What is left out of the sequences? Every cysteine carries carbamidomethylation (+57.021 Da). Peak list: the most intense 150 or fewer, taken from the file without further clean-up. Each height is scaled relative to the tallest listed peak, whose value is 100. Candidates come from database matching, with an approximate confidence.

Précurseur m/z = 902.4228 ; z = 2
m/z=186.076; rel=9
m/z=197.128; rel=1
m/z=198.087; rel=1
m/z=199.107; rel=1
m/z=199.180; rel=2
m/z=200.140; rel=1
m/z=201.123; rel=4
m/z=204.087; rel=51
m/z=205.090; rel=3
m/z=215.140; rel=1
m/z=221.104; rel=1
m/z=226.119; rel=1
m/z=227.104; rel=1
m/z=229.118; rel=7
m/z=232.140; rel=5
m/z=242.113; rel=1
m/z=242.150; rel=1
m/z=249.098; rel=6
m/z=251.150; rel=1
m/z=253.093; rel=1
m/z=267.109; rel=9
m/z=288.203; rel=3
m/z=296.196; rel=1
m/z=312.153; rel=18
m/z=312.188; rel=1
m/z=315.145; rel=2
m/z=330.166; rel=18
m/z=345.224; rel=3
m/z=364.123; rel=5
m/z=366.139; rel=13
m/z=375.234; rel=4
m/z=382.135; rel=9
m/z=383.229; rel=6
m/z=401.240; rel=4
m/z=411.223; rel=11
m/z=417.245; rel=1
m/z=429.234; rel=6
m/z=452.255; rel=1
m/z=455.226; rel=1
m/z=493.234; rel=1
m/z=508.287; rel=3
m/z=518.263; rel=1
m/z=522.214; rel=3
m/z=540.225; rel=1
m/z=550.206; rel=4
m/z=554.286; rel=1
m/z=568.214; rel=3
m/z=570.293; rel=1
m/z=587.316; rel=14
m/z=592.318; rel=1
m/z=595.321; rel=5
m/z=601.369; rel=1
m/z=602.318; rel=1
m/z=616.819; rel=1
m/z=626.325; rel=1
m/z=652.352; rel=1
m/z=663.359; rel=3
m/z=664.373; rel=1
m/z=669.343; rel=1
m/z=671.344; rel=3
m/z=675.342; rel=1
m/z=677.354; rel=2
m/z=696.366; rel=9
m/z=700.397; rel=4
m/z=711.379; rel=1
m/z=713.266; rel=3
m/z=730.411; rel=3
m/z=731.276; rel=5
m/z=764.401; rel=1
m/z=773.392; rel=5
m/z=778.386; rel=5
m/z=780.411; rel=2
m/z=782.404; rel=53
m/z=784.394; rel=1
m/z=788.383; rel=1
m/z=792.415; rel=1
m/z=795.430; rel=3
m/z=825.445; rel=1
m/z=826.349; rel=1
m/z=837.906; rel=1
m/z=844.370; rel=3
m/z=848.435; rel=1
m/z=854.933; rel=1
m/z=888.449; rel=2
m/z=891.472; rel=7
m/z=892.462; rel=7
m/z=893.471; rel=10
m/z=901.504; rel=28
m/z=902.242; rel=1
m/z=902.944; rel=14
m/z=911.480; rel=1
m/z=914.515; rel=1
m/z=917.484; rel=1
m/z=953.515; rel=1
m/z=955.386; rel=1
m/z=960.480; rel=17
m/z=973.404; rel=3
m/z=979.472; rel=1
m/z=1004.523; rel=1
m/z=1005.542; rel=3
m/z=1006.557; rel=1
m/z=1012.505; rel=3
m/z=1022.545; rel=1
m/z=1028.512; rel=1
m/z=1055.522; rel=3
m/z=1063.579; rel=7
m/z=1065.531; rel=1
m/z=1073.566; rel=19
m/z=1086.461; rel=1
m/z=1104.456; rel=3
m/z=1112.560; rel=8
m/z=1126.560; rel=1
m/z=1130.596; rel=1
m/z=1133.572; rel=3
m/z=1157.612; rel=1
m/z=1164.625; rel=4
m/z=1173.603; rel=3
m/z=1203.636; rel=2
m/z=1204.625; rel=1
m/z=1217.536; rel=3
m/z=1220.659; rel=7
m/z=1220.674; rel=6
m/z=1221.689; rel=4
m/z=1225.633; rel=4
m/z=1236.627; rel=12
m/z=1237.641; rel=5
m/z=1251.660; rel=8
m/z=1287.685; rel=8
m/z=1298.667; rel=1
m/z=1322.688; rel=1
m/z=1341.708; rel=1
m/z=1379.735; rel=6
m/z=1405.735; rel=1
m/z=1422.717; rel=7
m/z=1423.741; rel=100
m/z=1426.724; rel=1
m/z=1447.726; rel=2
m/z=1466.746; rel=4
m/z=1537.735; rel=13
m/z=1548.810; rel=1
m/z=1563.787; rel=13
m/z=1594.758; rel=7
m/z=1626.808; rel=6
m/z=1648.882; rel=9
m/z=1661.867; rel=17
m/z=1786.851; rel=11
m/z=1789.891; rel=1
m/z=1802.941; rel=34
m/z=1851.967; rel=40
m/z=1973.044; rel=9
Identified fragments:
- y3, 375.234
- y5, 587.316
- y6, 700.397
- y8, 960.480
- y9, 1073.566
- y10, 1236.627
- y11, 1422.717
- y12, 1537.735
- y13 2+, 837.906
- b2, 267.109
- b3, 382.135
- b4, 568.214
- b5, 731.276
- b6, 844.370
- b7, 973.404
- b9, 1217.536
- y5-NH3, 570.293
- b2-H2O, 249.098
- b3-H2O, 364.123
- b4-H2O, 550.206
- b5-H2O, 713.266
- b6-H2O, 826.349
- b7-H2O, 955.386
Likeliest peptide: EHDWYIEMIPDTVR - almost certain, 99%
Mods: none | Monoisotopic mass: 1802.8298 Da | Error: +0.7 ppm | Share of listed intensity explained: 16% | Bonds covered: 10 of 13 | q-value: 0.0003 | Precursor neutral mass: 1802.831 Da

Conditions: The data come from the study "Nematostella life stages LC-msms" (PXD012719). Organism of origin: Nematostella vectensis. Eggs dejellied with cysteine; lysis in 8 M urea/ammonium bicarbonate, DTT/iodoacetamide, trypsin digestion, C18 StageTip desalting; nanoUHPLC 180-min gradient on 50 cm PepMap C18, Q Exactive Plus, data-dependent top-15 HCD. Protease: trypsin. The peak lists were processed by MaxQuant, which moves fragments of known charge to their 1+ m/z.